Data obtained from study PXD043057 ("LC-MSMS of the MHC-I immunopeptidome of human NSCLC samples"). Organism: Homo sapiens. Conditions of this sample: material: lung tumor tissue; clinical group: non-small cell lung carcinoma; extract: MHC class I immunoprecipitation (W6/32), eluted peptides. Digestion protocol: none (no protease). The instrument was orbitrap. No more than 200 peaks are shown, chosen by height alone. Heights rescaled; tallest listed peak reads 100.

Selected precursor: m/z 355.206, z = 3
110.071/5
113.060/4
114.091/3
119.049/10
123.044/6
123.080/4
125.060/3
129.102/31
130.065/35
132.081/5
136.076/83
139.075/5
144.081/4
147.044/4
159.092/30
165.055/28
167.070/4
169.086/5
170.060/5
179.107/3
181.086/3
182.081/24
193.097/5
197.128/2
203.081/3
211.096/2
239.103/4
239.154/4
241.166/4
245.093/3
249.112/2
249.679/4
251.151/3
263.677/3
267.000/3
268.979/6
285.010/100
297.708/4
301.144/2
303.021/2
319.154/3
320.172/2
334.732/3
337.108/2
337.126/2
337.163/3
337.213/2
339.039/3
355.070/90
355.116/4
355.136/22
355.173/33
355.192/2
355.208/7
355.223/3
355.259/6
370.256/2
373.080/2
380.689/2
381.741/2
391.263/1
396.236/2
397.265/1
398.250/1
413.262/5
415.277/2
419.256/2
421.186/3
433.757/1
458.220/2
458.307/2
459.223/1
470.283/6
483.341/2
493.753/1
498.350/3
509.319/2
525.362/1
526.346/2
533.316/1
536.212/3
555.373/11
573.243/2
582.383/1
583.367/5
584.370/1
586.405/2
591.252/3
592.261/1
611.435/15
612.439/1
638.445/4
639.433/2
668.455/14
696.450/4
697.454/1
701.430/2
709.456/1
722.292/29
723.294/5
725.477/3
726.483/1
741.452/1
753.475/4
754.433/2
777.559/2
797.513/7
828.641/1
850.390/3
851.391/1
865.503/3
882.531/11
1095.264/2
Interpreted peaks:
136.076 Imm-Y
159.092 Imm-W
182.081 y1
239.103 y2
239.154 b2-18
263.677 b4^2
355.208 prec^3
396.236 b3-17
398.250 int QRI
413.262 b3
498.350 a4
509.319 b4-17
526.346 b4
611.435 a5
612.439 a5 M+1
639.433 b5
865.503 b7-17
882.531 b7
Candidates, best first:
#1 KQRIIWGY (firm, 99%)
Mods: none | Formula: C51H78N14O11 | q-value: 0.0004 | Protein: UDP-glucose:glycoprotein glucosyltransferase 1 (UGGT1, Q9NYU2) | Position in protein: 1331-1338 | Protein's organism: Homo sapiens | Neutral mass: 1062.596 Da